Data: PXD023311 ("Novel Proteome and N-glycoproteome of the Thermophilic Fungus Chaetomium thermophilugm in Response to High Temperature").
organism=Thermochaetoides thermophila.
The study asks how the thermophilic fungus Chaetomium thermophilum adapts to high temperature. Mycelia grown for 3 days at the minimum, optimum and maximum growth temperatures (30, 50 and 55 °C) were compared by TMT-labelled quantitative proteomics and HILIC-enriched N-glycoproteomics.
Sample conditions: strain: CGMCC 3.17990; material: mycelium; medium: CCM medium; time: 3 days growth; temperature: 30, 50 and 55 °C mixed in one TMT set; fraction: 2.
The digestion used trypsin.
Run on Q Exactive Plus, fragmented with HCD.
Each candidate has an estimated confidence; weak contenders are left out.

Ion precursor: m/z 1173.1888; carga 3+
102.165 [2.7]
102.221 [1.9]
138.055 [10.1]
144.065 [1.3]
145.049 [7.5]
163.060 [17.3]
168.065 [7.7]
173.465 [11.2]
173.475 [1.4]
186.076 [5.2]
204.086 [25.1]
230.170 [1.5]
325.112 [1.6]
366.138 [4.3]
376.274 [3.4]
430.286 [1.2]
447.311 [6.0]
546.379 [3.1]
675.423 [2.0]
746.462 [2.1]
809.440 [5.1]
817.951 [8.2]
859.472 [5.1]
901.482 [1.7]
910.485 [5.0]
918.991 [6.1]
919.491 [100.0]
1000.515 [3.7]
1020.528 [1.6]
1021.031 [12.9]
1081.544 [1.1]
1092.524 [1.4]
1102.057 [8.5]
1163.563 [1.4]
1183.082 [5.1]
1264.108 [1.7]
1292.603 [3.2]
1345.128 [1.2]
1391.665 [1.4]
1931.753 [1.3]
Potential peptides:
#1 (+229.16)-SLNESEAEVAK(+229.16) with an N-glycan of about 1882 Da, composition not settled, taking the precursor as the M+1 isotope peak	0.90
Labelled peaks:
138.06: HexNAc fragment oxonium
144.07: HexNAc fragment oxonium
168.07: HexNAc-2H2O oxonium
186.08: HexNAc-H2O oxonium
204.09: HexNAc oxonium
230.17: tag ion
366.14: HexHexNAc oxonium
376.27: y(1)
430.29: b(2)
447.31: y(2)
546.38: y(3)
675.42: y(4)
746.46: y(5)
817.95: Y0++
919.49: Y1++
1021.03: Y2++
1102.06: Y3++
1183.08: Y4++
1264.11: Y5++